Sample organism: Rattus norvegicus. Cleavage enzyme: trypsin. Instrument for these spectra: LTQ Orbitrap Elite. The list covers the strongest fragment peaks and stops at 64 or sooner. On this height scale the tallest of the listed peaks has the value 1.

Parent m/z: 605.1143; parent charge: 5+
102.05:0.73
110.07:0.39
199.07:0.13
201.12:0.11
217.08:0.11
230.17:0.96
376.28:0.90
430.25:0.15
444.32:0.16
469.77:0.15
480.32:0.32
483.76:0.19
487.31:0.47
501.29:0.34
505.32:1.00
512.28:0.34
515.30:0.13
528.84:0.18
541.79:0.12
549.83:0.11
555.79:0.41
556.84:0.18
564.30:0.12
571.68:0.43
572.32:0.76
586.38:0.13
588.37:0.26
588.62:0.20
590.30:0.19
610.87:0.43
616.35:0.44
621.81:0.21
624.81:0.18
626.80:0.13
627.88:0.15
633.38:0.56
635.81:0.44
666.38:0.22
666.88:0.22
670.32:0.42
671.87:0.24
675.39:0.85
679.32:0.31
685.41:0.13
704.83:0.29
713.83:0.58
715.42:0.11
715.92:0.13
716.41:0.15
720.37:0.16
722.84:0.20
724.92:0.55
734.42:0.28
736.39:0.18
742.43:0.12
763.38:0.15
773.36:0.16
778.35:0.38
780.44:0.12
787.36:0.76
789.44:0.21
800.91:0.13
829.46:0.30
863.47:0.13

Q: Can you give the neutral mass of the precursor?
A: 3020.535 Da = 5 × (m/z − 1.00728).

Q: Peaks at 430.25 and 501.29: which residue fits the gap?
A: Measured gap 71.04 versus residue mass 71.04: a match to alanine (A).

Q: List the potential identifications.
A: {"(tmt)-EAAALGSHGSC(cam)SSEVEK(tmt)ETQEK(tmt)": "99%"}

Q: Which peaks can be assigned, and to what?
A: imm E at 102.05, imm H at 110.07, internal SE-H2O at 199.07, internal SE at 217.08, whole tag at 230.17, y1 at 376.28, b2 at 430.25, b8^2 at 483.76, y2-H2O at 487.31, b3 at 501.29, y2 at 505.32, b9^2 at 512.28, b10^2 at 555.79, b4 at 572.32, internal VEK(tmt) at 586.38, y6^2 at 610.87, y3-NH3 at 616.35, b11-H2O^2 at 626.80, y3 at 633.38, b11^2 at 635.81, y7-H2O^2 at 666.38, y7-H2O^2 isotope at 666.88, b12-H2O^2 at 670.32, y7^2 at 675.39, b12^2 at 679.32, b5 at 685.41, b13-H2O^2 at 713.83, internal EVEK(tmt) at 715.42, y8-H2O^2 at 715.92, y4-H2O at 716.41, b17^3 at 720.37, b13^2 at 722.84, y8^2 at 724.92, y4 at 734.42, b6 at 742.43, b18^3 at 763.38, b14-H2O^2 at 778.35, y9-H2O^2 at 780.44, b14^2 at 787.36, y9^2 at 789.44, b7 at 829.46, y5 at 863.47

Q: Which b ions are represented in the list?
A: b2, b3, b4, b5, b6, b7, b8, b9, b10, b11, b12, b13, b14, b17 and b18.

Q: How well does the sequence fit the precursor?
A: The error is +0.7 ppm relative to the theoretical m/z of 605.1139.

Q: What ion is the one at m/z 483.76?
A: m/z 483.76 is assigned as b8^2, that is, the first 8 residues (EAAALGSH), charge 2+.